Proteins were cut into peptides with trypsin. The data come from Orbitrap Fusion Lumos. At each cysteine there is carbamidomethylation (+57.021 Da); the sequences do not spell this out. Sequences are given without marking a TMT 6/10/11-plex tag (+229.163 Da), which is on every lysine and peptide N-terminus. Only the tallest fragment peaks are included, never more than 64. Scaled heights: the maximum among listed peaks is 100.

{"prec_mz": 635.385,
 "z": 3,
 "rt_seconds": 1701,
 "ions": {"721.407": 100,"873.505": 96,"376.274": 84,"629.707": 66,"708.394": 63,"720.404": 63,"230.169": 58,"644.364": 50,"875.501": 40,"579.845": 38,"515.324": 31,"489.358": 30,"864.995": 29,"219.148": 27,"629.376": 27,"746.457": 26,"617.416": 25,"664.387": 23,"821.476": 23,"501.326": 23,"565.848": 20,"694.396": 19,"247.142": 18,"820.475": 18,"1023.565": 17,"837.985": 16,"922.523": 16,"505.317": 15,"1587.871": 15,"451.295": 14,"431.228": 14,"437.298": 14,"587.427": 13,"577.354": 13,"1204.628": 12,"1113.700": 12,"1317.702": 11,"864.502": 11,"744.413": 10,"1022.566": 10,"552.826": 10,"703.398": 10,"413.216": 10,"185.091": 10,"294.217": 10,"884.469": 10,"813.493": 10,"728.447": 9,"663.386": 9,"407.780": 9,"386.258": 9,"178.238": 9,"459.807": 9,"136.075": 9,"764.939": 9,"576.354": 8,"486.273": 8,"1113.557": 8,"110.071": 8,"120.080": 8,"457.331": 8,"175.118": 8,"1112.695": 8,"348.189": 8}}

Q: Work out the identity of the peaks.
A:
- y1 +K, 376.27
- y2 +I, 489.36
- y3 +Q, 617.42
- y4 +E, 746.46
- y5 +E, 875.50
- y9, 1204.63
- y10 +L, 1317.70
- b1 +K, 587.43
- b1 2+, 294.22
- b4 2+ +LGG, 407.78
- b5 2+ +S, 451.30
- b6 2+ +Q, 515.32
- b7 2+ +E, 579.85
- b8 2+ +E, 644.36
- b9 2+ +Q, 708.39
- b10 2+ +I, 764.94
- y4-H2O, 728.45
- parent-H2O 3+, 629.38
- parent-NH3 3+, 629.71
- intact tag, 230.17

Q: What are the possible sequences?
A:
- KLGGSQEEQIK - confident